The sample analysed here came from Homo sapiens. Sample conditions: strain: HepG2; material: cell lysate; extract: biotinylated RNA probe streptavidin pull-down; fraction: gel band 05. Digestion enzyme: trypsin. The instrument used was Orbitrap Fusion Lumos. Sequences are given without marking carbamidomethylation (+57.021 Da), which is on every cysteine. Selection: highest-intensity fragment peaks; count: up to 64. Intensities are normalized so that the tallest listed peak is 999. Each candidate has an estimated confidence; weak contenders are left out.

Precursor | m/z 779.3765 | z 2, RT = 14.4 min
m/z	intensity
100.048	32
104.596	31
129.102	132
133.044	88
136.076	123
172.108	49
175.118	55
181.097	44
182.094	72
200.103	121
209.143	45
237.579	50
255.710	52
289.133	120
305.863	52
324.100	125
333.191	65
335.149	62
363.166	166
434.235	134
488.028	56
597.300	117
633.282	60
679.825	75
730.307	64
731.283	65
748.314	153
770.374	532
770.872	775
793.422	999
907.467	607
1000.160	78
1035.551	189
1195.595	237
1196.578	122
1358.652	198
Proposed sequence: QAYCKNPVYTTGR (0.99)
Mods: only the fixed ones | Monoisotopic mass: 1556.7406 Da | Mass error: -1.4 ppm | Intensity explained: 85% | Bond coverage: 9 of 12 | Source protein: TATA box-binding protein-associated factor RNA polymerase I subunit B (TAF1B, Q53T94) | Residues: 118-130
Ions assigned:
immonium C(cam): 133.044
immonium Y: 136.076
a2: 172.108
y1: 175.118
b2-18: 182.094
b2: 200.103
int. CK: 289.133
int. YC: 324.100
y3: 333.191
b3: 363.166
y4: 434.235
y5: 597.300
b5-18: 633.282
y11(2+): 679.825
b6-17: 748.314
p-18(2+): 770.374
p-17(2+): 770.872
y7: 793.422
y8: 907.467
y9: 1035.551
y10: 1195.595
y11: 1358.652